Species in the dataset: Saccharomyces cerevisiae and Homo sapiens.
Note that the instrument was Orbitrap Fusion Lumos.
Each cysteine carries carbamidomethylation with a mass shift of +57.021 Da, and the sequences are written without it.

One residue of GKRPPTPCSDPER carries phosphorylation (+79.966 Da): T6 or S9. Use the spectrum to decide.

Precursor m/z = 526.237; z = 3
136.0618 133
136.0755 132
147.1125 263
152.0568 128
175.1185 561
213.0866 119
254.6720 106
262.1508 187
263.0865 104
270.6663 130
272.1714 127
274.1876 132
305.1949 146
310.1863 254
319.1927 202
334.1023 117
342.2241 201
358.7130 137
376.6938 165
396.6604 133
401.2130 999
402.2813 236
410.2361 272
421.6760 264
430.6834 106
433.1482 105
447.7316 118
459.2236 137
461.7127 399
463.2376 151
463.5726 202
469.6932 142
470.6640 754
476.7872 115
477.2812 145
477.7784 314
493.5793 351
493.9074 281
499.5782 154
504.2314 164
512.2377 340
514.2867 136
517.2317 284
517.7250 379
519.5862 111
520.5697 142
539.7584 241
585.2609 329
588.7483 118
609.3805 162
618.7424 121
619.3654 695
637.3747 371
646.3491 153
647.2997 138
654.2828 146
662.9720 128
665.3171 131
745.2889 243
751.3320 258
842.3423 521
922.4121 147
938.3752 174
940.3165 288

The position is S9, as in GKRPPTPCS[+79.9663]DPER. The modification must be on S9, not on T6, to fit y7++ at 470.6640, b6+ at 637.3747 and y7+ at 940.3165.

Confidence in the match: 0.99
What each peak is:
y1+	175.1185
int(DP)	213.0866
b6-H2O++	310.1863
b6++	319.1927
b3+	342.2241
b7-H2O++	358.7130
y3+	401.2130
y7-H3PO4++	421.6760
b8++	447.7316
y7++	470.6640
prec-H3PO4+++	493.5793
prec-H3PO4+++ iso1	493.9074
b10-H3PO4++	539.7584
y5-H3PO4+	585.2609
b10++	588.7483
a6+	609.3805
b6-H2O+	619.3654
b6+	637.3747
y11-H3PO4++	647.2997
y6-H3PO4+	745.2889
y12-H2O++	751.3320
y7-H3PO4+	842.3423
y7+	940.3165